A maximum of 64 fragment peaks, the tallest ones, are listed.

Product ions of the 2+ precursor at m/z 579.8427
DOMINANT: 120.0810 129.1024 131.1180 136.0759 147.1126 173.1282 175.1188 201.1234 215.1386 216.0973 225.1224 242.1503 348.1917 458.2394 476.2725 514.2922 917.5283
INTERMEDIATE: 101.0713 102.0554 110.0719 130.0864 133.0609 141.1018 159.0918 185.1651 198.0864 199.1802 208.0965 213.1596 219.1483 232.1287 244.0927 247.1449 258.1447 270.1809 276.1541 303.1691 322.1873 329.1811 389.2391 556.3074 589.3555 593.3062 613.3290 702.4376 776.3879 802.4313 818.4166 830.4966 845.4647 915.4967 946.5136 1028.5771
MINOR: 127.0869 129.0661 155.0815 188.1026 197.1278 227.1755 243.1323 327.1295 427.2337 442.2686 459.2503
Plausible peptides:
1. LQSQLLSLEK	65%
2. LQSQLLSIEK	30%
Annotated peaks (top candidate): 917.5283 -> y8, 129.1024 -> y1-H2O, 242.1503 -> b2, 147.1126 -> y1, 476.2725 -> y4, 225.1224 -> b2-NH3, 514.2922 -> y9-H2O²⁺, 589.3555 -> y5, 329.1811 -> b3, 130.0864 -> y1-NH3, 101.0713 -> immonium Q, 702.4376 -> y6, 389.2391 -> y3, 276.1541 -> y2, 258.1447 -> y2-H2O, 102.0554 -> immonium E, 830.4966 -> y7, 442.2686 -> internal SQLL

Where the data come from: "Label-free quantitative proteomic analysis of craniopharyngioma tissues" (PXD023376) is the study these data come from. Biological source: Homo sapiens. Sample details: material: tumor tissue; clinical group: papillary craniopharyngioma. Protein digestion was performed with trypsin. Data were collected with HCD fragmentation on Q Exactive Plus.